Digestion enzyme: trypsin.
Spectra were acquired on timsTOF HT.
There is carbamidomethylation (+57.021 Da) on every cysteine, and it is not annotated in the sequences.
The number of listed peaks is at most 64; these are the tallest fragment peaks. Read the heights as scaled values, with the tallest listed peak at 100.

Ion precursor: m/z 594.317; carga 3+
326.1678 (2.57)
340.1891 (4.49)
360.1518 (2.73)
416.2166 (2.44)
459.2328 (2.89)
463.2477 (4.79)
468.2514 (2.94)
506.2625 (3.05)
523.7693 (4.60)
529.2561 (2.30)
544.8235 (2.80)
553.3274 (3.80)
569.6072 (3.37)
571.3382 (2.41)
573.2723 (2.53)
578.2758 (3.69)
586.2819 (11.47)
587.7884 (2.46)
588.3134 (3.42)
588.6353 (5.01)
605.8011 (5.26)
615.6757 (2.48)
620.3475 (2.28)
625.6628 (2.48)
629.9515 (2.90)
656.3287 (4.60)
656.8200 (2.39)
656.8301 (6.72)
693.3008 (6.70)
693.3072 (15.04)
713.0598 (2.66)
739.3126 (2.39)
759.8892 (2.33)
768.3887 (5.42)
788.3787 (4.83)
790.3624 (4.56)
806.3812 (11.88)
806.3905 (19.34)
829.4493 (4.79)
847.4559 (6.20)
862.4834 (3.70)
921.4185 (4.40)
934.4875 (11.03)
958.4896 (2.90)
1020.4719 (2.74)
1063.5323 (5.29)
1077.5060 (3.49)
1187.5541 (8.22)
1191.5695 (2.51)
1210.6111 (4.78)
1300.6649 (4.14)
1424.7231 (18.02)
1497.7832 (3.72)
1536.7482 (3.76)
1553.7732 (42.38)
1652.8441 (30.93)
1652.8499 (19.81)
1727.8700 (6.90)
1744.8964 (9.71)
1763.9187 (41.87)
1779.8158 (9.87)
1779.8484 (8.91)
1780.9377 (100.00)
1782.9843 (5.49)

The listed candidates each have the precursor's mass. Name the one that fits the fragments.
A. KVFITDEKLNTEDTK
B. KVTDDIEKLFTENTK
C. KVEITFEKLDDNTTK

KVEITFEKLDDNTTK, labeled C.

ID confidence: 99%
Peak labels:
  340.19 b3-17
  459.23 y8-17^2
  463.25 y4
  506.26 internal TFEK
  544.82 b9^2
  553.33 b5-18
  571.34 b5
  578.28 y5
  588.31 precursor-18^3
  588.64 precursor-17^3
  605.80 y10^2
  656.33 y11^2
  656.83 y11^2 13C
  693.31 y6
  768.39 y13-18^2
  788.38 y7-18
  806.39 y7
  829.45 b7-18
  847.46 b7
  934.49 y8
  1063.53 y9
  1210.61 y10
  1300.66 b11-18
  1424.72 y12
  1536.75 y13-17
  1553.77 y13
  1652.84 y14
  1780.94 precursor